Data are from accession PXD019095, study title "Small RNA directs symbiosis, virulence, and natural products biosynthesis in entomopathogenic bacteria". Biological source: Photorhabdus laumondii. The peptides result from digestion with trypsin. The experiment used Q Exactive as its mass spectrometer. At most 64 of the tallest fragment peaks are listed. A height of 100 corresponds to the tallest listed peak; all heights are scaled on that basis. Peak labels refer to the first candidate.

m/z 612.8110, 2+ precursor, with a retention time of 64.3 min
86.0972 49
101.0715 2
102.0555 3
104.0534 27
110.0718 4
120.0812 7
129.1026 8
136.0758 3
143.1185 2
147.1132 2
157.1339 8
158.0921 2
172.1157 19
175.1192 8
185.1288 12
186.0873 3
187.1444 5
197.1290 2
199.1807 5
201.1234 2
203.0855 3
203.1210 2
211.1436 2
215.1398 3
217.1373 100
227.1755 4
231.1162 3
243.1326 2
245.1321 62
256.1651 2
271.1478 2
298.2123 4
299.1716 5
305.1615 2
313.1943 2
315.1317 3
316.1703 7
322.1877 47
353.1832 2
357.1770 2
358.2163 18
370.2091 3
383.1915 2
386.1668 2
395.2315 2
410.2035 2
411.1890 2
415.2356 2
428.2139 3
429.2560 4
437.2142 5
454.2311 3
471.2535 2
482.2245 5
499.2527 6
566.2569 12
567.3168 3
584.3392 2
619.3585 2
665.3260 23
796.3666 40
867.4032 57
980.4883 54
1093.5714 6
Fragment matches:
175.1192	y1 +R
322.1877	y2 +F
437.2142	y3 +D
566.2569	y4 +E
665.3260	y5 +V
796.3666	y6 +M
867.4032	y7 +A
980.4883	y8 +L
1093.5714	y9 +L
245.1321	b2 +ML
358.2163	b3 +L
429.2560	b4 +A
158.0921	y1-NH3
305.1615	y2-NH3
217.1373	a2
157.1339	internal LA-CO
185.1288	internal LA
199.1807	internal LL-CO
203.0855	internal AM
203.1210	internal MV-CO
227.1755	internal LL
231.1162	internal MV
298.2123	internal LLA
316.1703	internal LAM
415.2356	internal LAMV
86.0972	imm L/I
102.0555	imm E
104.0534	imm M
120.0812	imm F
Leading candidate: MLLAMVEDFR
Assignment confidence: confident
Error: +2.6 ppm
Intensity explained: 83%
Backbone bonds with an ion: 9 of 9
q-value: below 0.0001
Taxon: Photorhabdus laumondii
Observed mass: 1223.607 Da
Residues whose order the peaks leave open: none